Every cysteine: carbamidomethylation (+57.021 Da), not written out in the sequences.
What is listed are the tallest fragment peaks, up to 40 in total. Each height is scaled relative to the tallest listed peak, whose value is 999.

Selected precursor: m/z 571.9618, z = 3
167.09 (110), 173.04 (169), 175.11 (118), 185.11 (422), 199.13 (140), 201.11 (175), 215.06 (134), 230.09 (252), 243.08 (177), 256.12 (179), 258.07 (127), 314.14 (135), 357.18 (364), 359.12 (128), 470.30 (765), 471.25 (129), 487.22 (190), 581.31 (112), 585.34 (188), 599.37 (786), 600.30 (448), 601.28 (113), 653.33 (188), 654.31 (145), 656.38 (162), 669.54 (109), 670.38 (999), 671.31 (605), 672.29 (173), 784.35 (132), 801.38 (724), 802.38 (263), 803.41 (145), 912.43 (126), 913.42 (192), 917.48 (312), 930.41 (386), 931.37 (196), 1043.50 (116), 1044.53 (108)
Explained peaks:
185.11  y1
256.12  y2
357.18  y3
470.30  y4
599.37  y5
670.38  y6
801.38  y7
930.41  y8
1043.50  y9
230.09  b2
359.12  b3
487.22  b4
784.35  b7
913.42  b8
167.09  y1-H2O
581.31  y5-H2O
912.43  y8-H2O
669.54  y12-H2O++
653.33  b6-H2O or y6-NH3
471.25  y4 13C
802.38  y7 13C
931.37  y8 13C
Proposed sequence: TQEQLALEMAELTAR[Label:13C(6)15N(4)]
Reliability: high, 99%
Molecular formula: C65[13C]6H122N16[15N]4O26S
Calculated monoisotopic mass: 1712.8643 Da
Precursor mass error: -0.4 ppm
Species: Homo sapiens
Measured neutral mass: 1712.864 Da

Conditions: The sample was obtained from Homo sapiens. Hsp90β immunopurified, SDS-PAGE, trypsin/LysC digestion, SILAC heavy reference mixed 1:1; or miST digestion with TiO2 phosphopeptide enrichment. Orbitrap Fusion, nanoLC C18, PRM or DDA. Run on Orbitrap Fusion. Expect fragment mass errors of up to 0.5 m/z.